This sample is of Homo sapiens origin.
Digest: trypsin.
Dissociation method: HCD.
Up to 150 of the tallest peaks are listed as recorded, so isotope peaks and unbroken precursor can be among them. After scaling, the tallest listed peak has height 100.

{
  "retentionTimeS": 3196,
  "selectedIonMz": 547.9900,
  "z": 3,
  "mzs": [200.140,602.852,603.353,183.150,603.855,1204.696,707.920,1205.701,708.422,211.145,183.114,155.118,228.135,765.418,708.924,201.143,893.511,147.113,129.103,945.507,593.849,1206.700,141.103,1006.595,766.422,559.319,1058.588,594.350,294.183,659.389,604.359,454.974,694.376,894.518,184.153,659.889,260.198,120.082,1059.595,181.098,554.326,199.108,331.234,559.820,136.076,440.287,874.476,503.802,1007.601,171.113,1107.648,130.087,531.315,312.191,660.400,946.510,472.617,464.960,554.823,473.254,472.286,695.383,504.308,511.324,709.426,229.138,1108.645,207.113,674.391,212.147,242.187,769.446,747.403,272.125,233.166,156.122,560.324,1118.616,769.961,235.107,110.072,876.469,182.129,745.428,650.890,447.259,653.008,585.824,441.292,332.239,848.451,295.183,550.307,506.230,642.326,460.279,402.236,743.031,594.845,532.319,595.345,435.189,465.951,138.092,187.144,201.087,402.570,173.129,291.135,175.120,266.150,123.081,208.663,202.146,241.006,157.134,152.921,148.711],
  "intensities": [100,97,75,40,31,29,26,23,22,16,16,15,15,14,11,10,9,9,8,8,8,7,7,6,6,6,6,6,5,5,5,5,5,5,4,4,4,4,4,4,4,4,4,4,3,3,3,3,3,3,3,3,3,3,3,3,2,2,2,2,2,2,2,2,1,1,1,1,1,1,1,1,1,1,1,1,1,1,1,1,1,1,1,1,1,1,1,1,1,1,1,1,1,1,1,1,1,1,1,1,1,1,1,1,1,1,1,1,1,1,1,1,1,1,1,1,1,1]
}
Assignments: y1 +K = 147.113, y2 +L = 260.198, y3 +A = 331.234, y4 +E = 460.279, y5 +A = 531.315, y6 +Y = 694.376, y7 +A = 765.418, y8 +K = 893.511, y8²⁺ = 447.259, y9 +L = 1006.595, y9²⁺ = 503.802, y10 +T = 1107.648, y10²⁺ = 554.326, y11 +P = 1204.696, y11²⁺ = 602.852, y12²⁺ +I = 659.389, y13²⁺ +P = 707.920, y13³⁺ = 472.286, b2 +NI = 228.135, y1-H2O = 129.103, y1-NH3 = 130.087, y2-H2O = 242.187, y7-H2O = 747.403, y11-H2O²⁺ = 593.849, a2 = 200.140, int. PT-CO = 171.113, int. PT-H2O = 181.098, int. IP-CO = 183.150, int. PT = 199.108, int. AE = 201.087, int. AY-CO = 207.113, int. IP = 211.145, int. AY = 235.107, int. AEA = 272.125, int. IPT-H2O = 294.183, int. IPT = 312.191, int. AYAE = 435.189, int. PTLK = 440.287, int. PTLKA = 511.324, int. PTLKAY = 674.391, immonium Y = 136.076, int. IP-CO M+1 = 184.153, a2 M+1 = 201.143, a2 M+2 = 202.146, int. IP M+1 = 212.147, b2 M+1 = 229.138, int. IPT-H2O M+1 = 295.183, y3 M+1 = 332.239, int. PTLK M+1 = 441.292, y13³⁺ M+1 = 472.617, y9²⁺ M+1 = 504.308, y5 M+1 = 532.319, y10²⁺ M+1 = 554.823, y11-H2O²⁺ M+1 = 594.350, y11²⁺ M+1 = 603.353, y11²⁺ M+2 = 603.855, y11²⁺ M+3 = 604.359, y12²⁺ M+1 = 659.889, y6 M+1 = 695.383, y13²⁺ M+1 = 708.422, y13²⁺ M+2 = 708.924, y13²⁺ M+3 = 709.426, y7 M+1 = 766.422, y8 M+1 = 894.518, y9 M+1 = 1007.601, y10 M+1 = 1108.645, y11 M+1 = 1205.701, y11 M+2 = 1206.700
Best hit: NIPIPTLKAYAEALK, probability 99%
PTMs: none
Explained intensity: 86%
Bond coverage: 13 of 14
Protein: Tropomodulin-1 (TMOD1, P28289)
Position in protein: 207-221
Measured neutral mass: 1640.948 Da
Order not fixed by the main ion series: N1-I2